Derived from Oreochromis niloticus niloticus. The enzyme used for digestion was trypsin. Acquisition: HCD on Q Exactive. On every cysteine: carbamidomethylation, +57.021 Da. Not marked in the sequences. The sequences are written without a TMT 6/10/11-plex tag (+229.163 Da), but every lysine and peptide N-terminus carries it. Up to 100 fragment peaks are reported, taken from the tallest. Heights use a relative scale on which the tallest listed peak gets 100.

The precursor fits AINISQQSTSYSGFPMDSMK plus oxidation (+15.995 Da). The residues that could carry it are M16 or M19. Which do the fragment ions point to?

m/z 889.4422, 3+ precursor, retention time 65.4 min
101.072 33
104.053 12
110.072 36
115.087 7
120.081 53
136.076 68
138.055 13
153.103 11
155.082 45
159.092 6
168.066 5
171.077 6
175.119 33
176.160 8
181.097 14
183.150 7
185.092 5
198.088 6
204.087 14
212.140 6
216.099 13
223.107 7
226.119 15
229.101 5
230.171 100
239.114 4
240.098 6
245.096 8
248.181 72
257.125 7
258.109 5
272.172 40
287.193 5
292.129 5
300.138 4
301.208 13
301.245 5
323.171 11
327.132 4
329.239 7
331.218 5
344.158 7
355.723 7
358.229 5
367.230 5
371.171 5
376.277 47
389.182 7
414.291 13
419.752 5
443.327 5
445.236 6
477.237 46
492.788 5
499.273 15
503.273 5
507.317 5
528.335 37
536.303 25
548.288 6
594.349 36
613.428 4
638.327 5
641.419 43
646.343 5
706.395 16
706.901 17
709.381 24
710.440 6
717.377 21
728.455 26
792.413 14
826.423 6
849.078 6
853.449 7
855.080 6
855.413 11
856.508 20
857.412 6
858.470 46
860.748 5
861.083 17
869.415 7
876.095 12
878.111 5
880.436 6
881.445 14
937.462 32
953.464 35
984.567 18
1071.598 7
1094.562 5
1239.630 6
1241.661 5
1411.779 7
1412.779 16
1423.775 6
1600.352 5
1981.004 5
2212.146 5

y2 at 507.317, y3 at 594.349 and y4 at 709.381 will fit M16 but will not fit M19. It sits on M16: AINISQQSTSYSGFPM(ox)DSMK.

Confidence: 0.90
Fragment annotation: 101.072 [imm. Q], 104.053 [imm. M], 120.081 [imm. F], 136.076 [imm. Y], 230.171 [tag ion], 292.129 [internal-SGF], 301.208 [b1], 344.158 [internal-SQQ], 376.277 [y1], 389.182 [internal-SGFP], 414.291 [b2], 445.236 [y6-CH4SO++], 477.237 [y6++], 507.317 [y2], 528.335 [b3], 594.349 [y3], 613.428 [a4], 641.419 [b4], 709.381 [y4], 710.440 [b5-H2O], 728.455 [b5], 792.413 [y5-CH4SO], 856.508 [b6], 953.464 [y6], 984.567 [b7], 1071.598 [b8], 1241.661 [b10-H2O]